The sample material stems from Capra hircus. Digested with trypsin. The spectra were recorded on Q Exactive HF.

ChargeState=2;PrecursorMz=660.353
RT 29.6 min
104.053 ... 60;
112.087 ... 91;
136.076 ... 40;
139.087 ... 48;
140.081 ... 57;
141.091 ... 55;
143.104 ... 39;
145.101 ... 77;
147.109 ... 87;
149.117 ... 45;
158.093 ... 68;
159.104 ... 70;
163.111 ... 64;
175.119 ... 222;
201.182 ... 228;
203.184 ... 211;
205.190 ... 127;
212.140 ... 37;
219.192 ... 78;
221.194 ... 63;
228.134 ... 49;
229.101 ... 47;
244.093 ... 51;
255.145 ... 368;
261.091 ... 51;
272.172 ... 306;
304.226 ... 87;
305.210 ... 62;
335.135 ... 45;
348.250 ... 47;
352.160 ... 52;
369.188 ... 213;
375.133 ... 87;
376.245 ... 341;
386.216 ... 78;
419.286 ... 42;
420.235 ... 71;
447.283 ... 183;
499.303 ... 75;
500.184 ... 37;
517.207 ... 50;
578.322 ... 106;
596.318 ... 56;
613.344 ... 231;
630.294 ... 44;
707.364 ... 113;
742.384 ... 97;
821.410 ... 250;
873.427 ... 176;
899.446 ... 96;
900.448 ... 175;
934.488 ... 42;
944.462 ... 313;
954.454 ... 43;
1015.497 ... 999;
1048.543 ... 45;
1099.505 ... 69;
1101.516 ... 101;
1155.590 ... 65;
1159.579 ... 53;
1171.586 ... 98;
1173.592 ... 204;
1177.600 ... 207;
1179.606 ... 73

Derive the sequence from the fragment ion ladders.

Converting the precursor at m/z 660.353 (2+) to neutral mass gives 1318.691 Da.

y ladder (C-terminus first), start = water + proton (19.018):
y1 175.119: +156.101 = R
y2 272.172: +97.053 = P
y3 386.216: +114.044 = N
y4 499.303: +113.087 = L/I
y5 613.344: +114.041 = N
y6 742.384: +129.040 = E
y7 873.427: +131.043 = M
y8 944.462: +71.035 = A
Last y ion to MH+: 375.24 = A with the terminal +304.21

From a start of one proton (1.007), the b ions read from the N-terminal end:
b1 376.245: +375.238 = A with the terminal +304.21
b2 447.283: +71.038 = A
b3 578.322: +131.039 = M
b4 707.364: +129.042 = E
b5 821.410: +114.046 = N
b6 934.488: +113.078 = L/I
b7 1048.543: +114.055 = N
From: last b ion; to: whole peptide (MH+ - H2O); difference: 253.15 = tentatively P + R, order unknown

Matched peptide: [iTRAQ8plex]-AAMENINPR. Calculated mass: 1318.697 Da. The ladders do not distinguish L from I.

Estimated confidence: 0.99
Marked peaks: 175.119 (y1 +R) | 272.172 (y2 +P) | 386.216 (y3 +N) | 499.303 (y4 +I) | 613.344 (y5 +N) | 742.384 (y6 +E) | 873.427 (y7 +M) | 944.462 (y8 +A) | 376.245 (b1 +[iTRAQ8plex]-A) | 447.283 (b2 +A) | 578.322 (b3 +M) | 707.364 (b4 +E) | 821.410 (b5 +N) | 934.488 (b6 +I) | 1048.543 (b7 +N) | 158.093 (y1-NH3) | 255.145 (y2-NH3) | 369.188 (y3-NH3) | 596.318 (y5-NH3) | 348.250 (a1) | 419.286 (a2) | 228.134 (internal NI) | 244.093 (internal EN) | 261.091 (internal ME) | 375.133 (internal MEN) | 104.053 (imm. M) | 112.087 (imm. R-NH3) | 305.210 (tag ion)